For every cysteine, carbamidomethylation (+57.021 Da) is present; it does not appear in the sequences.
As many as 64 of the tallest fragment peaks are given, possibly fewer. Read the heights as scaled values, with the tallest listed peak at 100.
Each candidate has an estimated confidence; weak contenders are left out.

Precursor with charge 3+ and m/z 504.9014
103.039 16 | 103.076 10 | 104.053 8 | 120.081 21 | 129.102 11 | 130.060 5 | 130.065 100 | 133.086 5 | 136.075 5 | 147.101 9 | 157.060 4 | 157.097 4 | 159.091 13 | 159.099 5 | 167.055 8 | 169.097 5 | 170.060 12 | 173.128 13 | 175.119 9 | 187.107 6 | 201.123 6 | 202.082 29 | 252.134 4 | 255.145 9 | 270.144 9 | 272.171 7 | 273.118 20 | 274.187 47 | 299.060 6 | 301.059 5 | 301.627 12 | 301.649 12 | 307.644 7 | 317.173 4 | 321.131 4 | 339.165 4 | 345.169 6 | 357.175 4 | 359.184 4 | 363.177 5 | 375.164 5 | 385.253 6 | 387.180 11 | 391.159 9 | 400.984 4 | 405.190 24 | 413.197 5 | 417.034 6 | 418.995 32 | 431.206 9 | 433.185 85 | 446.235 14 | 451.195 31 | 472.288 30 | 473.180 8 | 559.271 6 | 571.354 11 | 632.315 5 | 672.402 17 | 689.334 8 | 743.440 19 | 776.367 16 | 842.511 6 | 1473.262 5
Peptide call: SNAFSMVSGWGDVR - 99%
Modifications: none
Calculated mass: 1511.6827 Da
Bond coverage: 8 of 13
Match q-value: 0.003
Annotation:
103.039 16 unassigned | 103.076 10 unassigned | 104.053 8 M immonium | 120.081 21 F immonium | 129.102 11 unassigned | 130.060 5 unassigned | 130.065 100 unassigned | 133.086 5 unassigned | 136.075 5 unassigned | 147.101 9 unassigned | 157.060 4 unassigned | 157.097 4 unassigned | 159.091 13 W immonium | 159.099 5 unassigned | 167.055 8 unassigned | 169.097 5 unassigned | 170.060 12 unassigned | 173.128 13 unassigned | 175.119 9 y1 | 187.107 6 unassigned | 201.123 6 unassigned | 202.082 29 b2 | 252.134 4 unassigned | 255.145 9 unassigned | 270.144 9 unassigned | 272.171 7 unassigned | 273.118 20 b3 | 274.187 47 y2 | 299.060 6 unassigned | 301.059 5 unassigned | 301.627 12 unassigned | 301.649 12 unassigned | 307.644 7 unassigned | 317.173 4 unassigned | 321.131 4 unassigned | 339.165 4 unassigned | 345.169 6 y6^2 | 357.175 4 unassigned | 359.184 4 unassigned | 363.177 5 unassigned | 375.164 5 unassigned | 385.253 6 unassigned | 387.180 11 unassigned | 391.159 9 unassigned | 400.984 4 unassigned | 405.190 24 unassigned | 413.197 5 unassigned | 417.034 6 unassigned | 418.995 32 unassigned | 431.206 9 unassigned | 433.185 85 unassigned | 446.235 14 y4 | 451.195 31 unassigned | 472.288 30 unassigned | 473.180 8 unassigned | 559.271 6 unassigned | 571.354 11 unassigned | 632.315 5 y5 | 672.402 17 unassigned | 689.334 8 y6 | 743.440 19 unassigned | 776.367 16 y7 | 842.511 6 unassigned | 1473.262 5 unassigned

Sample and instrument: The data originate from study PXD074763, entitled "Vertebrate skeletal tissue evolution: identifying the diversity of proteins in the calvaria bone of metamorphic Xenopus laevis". Organism: Xenopus laevis. Sample conditions: material: calvaria bone (frontoparietal); time: stage NF60 (metamorphic tadpole). Digested with trypsin. Instrument: Q Exactive HF-X, HCD.